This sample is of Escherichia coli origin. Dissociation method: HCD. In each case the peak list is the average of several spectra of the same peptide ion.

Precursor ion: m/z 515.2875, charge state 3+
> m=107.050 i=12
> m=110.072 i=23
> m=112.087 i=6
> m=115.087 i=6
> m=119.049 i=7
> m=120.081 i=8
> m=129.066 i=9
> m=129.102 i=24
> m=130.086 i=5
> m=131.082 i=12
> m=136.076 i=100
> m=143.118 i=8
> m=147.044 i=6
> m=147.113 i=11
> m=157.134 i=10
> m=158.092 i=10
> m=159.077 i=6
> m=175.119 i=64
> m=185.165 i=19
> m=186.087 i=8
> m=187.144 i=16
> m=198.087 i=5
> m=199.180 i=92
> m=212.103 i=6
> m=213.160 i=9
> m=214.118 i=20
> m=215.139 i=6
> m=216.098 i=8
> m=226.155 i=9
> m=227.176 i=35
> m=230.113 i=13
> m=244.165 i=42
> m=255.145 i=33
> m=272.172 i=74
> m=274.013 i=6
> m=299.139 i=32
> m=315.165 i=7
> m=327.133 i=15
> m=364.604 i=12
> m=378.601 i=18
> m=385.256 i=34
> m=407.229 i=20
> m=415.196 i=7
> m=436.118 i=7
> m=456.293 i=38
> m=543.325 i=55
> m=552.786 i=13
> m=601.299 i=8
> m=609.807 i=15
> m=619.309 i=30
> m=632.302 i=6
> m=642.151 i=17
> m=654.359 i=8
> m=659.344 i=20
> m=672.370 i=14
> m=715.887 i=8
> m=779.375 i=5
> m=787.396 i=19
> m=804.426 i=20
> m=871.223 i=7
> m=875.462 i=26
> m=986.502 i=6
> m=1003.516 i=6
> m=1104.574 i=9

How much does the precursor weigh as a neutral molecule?
1542.841 Da, from (m/z − 1.00728) × 3.

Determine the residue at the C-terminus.
The residue is lysine (K).

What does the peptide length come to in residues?
14 amino acid residues.

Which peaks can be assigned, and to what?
[(147.113, "y(1) +K"), (244.165, "y(2) +P"), (407.229, "y(3) +Y"), (619.309, "y(5) +PD"), (804.426, "y(7) +GK"), (875.462, "y(8) +A"), (1003.516, "y(9) +Q"), (1104.574, "y(10) +T"), (552.786, "y(10) 2+"), (609.807, "y(11) 2+ +N"), (659.344, "y(12) 2+ +V"), (715.887, "y(13) 2+ +L"), (227.176, "b(2) +IL"), (129.102, "y(1)-H2O"), (130.086, "y(1)-NH3"), (226.155, "y(2)-H2O"), (601.299, "y(5)-H2O"), (787.396, "y(7)-NH3"), (986.502, "y(9)-NH3"), (199.180, "a(2)"), (129.066, "internal AG"), (185.165, "internal LV-CO"), (198.087, "internal NT-H2O"), (212.103, "internal TQ-H2O"), (213.160, "internal LV"), (214.118, "internal VN"), (216.098, "internal NT"), (230.113, "internal TQ"), (315.165, "internal VNT"), (415.196, "internal NTQA"), (136.076, "Imm-Y")]

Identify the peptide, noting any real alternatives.
1. ILVNTQAGKPDYPK | 0.99

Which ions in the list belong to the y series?
y1, y2, y3, y5, y7, y8, y9, y10, y11, y12 and y13.